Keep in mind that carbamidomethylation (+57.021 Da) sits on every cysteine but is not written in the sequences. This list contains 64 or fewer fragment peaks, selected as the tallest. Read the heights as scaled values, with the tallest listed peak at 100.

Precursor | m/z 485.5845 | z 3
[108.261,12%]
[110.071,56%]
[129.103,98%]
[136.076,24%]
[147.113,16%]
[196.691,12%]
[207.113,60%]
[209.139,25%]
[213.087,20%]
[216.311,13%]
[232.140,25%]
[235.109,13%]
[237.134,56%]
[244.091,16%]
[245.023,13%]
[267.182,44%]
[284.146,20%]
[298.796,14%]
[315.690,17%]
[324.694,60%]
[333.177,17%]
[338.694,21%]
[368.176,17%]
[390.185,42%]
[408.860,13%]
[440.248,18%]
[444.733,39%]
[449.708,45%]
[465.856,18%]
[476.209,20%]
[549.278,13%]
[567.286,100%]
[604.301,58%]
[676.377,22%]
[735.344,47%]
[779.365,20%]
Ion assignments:
* 147.113 = y1
* 333.177 = y3
* 567.286 = y5
* 284.146 = y5^2
* 779.365 = y7
* 390.185 = y7^2
* 237.134 = b2
* 676.377 = b6
* 338.694 = b6^2
* 444.733 = b8^2
* 129.103 = y1-H2O
* 549.278 = y5-H2O
* 209.139 = a2
* 440.248 = int KPVD
* 110.071 = H immonium
Top candidate: HVKPVDPDPHGEK 90%
Intensity explained: 50%; Cleavages seen: 5 of 12; Residues whose order the peaks leave open: H1-V2, K3-D6, P7-D8, P9-H10, G11-E12

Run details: Proteins were subjected to digestion with trypsin. The experiment used Q Exactive HF as its mass spectrometer.